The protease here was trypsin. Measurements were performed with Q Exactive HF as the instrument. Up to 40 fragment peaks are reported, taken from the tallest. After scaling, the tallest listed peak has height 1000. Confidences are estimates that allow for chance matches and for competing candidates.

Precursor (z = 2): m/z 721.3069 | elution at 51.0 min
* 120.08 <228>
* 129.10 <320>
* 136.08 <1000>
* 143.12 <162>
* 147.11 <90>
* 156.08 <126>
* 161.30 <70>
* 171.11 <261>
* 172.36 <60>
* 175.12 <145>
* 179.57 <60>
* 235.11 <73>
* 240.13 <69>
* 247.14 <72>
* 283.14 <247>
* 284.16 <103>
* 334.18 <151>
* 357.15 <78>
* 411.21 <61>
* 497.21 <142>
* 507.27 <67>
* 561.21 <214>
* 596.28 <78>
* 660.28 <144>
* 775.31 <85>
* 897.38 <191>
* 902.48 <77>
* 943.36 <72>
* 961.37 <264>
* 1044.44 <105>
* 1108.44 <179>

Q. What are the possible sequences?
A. VAYFGEDVGM[+15.9949]NSH, 99%

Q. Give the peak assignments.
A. 120.08 immonium F, 136.08 immonium Y, 143.12 a2, 156.08 y1, 171.11 b2, 235.11 internal AY, 334.18 b3, 357.15 y3, 497.21 y5-CH4SO, 561.21 y5, 596.28 y6-CH4SO, 660.28 y6, 775.31 y7, 943.36 y9-H2O, 961.37 y9, 1044.44 y10-CH4SO, 1108.44 y10

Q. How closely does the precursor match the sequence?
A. The theoretical value, m/z 721.3063, yields a relative error of +0.9 ppm.

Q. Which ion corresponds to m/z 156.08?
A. That peak, m/z 156.08, is y1: the last residue (H), charge 1+.

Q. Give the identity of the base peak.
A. Ion immonium Y is the peak at m/z 136.08: the immonium ion of tyrosine.

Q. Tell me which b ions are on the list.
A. b2 and b3.